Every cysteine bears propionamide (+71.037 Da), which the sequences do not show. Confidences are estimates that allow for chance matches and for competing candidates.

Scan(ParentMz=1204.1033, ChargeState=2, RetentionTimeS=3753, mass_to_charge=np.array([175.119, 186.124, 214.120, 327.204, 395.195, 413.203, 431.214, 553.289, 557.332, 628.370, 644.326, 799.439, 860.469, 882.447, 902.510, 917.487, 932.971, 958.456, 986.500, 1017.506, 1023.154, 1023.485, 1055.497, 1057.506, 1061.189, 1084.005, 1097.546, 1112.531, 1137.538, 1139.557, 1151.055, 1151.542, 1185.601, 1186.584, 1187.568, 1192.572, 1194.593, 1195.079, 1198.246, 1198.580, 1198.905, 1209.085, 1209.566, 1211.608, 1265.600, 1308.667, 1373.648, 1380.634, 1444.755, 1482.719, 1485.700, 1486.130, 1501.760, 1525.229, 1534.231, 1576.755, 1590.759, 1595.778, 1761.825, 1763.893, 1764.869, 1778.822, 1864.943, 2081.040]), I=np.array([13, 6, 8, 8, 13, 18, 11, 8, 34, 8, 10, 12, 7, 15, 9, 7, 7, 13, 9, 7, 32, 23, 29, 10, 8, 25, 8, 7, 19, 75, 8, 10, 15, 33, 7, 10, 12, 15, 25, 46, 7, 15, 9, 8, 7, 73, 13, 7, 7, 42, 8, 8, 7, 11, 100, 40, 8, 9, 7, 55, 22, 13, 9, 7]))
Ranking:
1. NVLSETPAICPPQNTENQRPK [90%]
Modifications: only the fixed ones; Calculated mass: 2406.1962 Da; Explained intensity: 28%; Cleavages seen: 9 of 20; Protein match: WD repeat and HMG-box DNA-binding protein 1 (WDHD1, O75717); Taxon: Homo sapiens; Neutral mass: 2406.192 Da
What each peak is:
y8 986.500
y10 1211.608
y11 1308.667
y12 1482.719
y13 1595.778
y15 1763.893
y15²⁺ 882.447
y16 1864.943
y16²⁺ 932.971
y18 2081.040
y19²⁺ 1097.546
b2 214.120
b3 327.204
b6 644.326
y10-NH3 1194.593
a2 186.124
parent-H2O²⁺ 1195.079
internal LSET 431.214

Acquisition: Organism of origin: Homo sapiens. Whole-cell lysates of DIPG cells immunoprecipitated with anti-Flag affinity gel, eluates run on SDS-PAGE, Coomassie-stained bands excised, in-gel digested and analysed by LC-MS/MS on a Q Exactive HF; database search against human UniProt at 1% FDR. Conditions of this sample: material: anti-Flag immunoprecipitate from whole-cell lysate; extract: Flag affinity pull-down, SDS-PAGE gel bands. The proteins were cleaved with trypsin. Fragment spectra were generated by HCD and measured on Q Exactive HF.